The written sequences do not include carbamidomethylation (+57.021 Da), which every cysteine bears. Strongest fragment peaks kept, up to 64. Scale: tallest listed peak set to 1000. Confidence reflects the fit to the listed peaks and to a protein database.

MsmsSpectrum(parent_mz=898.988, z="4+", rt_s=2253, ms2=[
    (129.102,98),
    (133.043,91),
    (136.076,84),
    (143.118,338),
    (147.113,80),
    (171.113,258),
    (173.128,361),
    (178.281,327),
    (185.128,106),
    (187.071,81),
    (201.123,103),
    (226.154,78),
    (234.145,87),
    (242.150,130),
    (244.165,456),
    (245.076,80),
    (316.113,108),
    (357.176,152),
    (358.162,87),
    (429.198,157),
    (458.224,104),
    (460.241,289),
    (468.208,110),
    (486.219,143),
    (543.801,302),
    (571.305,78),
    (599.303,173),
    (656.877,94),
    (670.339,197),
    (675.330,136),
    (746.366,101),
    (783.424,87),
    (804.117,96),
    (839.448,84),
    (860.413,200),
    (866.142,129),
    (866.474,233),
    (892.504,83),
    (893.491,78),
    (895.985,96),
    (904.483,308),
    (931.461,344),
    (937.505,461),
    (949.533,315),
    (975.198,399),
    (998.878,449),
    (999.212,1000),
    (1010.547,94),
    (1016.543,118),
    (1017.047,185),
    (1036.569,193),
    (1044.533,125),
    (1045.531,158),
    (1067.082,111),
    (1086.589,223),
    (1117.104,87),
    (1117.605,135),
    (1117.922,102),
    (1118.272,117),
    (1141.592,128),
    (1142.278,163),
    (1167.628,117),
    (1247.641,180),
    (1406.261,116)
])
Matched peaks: {"129.102": "y1-H2O", "143.118": "a2", "147.113": "y1", "171.113": "b2", "173.128": "internal SL-CO", "185.128": "internal LA", "187.071": "internal AD", "201.123": "internal SL", "226.154": "y2-H2O", "242.150": "b3", "244.165": "y2", "245.076": "internal DE", "316.113": "internal ADE", "357.176": "b4", "358.162": "internal DEL", "429.198": "internal LADE", "458.224": "a5", "468.208": "b5-H2O", "486.219": "b5", "543.801": "y10^2", "571.305": "a6", "599.303": "b6", "656.877": "y12^2", "670.339": "b7", "783.424": "b8", "804.117": "y22^3", "866.142": "y24^3", "866.474": "y24^3+i", "892.504": "y8", "904.483": "y25^3", "937.505": "y26^3", "949.533": "y9", "975.198": "y27^3", "998.878": "y28^3", "999.212": "y28^3+i", "1036.569": "y29^3", "1086.589": "y10", "1117.922": "y31^3"}
Top candidate: GLADELALVDADTNKLRGEALDLLHGSLFLSTPK 0.90
PTMs: none
Monoisotopic mass: 3591.9148 Da
Backbone bonds with an ion: 16 of 33
From protein: L-lactate dehydrogenase C chain (Ldhc, P00342)
Stretches of unproven order: G1-L2, A11-D12, T13-D22, S27-T32

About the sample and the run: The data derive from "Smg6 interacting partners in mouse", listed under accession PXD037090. The biological source of the sample is Mus musculus. Conditions of this sample: material: chromatoid body from testis; genotype: Smg6 germ-cell conditional knockout (Ngn3-Cre); extract: DDX4 immunoprecipitation (chromatoid body isolation). enzyme=trypsin. For these measurements the instrument was LTQ Orbitrap Elite and fragmentation was done by HCD.